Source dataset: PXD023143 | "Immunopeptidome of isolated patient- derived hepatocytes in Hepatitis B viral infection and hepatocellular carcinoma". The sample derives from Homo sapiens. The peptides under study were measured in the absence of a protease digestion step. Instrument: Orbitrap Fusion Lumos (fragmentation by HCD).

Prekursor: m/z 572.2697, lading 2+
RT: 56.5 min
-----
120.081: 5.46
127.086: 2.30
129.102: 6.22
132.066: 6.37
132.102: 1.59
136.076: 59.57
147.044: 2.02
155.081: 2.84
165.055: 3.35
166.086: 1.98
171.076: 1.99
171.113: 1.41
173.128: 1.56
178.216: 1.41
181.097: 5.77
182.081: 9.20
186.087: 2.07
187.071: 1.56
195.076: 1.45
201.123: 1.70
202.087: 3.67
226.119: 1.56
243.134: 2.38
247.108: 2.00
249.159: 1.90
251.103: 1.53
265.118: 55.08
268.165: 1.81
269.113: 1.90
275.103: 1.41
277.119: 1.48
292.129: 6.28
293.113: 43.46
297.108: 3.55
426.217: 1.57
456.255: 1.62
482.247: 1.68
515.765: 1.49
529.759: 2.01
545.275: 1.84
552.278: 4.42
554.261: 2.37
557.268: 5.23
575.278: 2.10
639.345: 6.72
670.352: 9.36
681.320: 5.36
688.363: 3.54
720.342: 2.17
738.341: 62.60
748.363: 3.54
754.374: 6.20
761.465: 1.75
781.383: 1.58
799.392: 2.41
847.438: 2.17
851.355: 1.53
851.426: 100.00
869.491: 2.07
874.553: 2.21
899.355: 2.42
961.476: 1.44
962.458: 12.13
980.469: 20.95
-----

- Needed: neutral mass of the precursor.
  1142.525 Da. Working: subtract the proton mass 1.00728 from the m/z, then multiply by 2.

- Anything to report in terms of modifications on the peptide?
  No, there is none to report.

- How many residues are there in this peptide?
  9 residues long.

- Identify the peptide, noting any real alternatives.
  - YEIGERVDY, probability 0.99

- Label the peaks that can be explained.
  136.076 -> Y immonium | 171.113 -> IG internal | 182.081 -> y1 | 187.071 -> GE internal | 243.134 -> EI internal | 265.118 -> a2 | 275.103 -> b2-H2O | 293.113 -> b2 | 297.108 -> y2 | 426.217 -> y7 2+ | 456.255 -> IGER internal | 552.278 -> y4 | 681.320 -> y5 | 738.341 -> y6 | 748.363 -> b6 | 847.438 -> b7 | 851.426 -> y7 | 962.458 -> b8 | 980.469 -> y8

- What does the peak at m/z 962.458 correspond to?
  The annotation at m/z 962.458 is b8, which stands for the first 8 residues (YEIGERVD), charge 1+.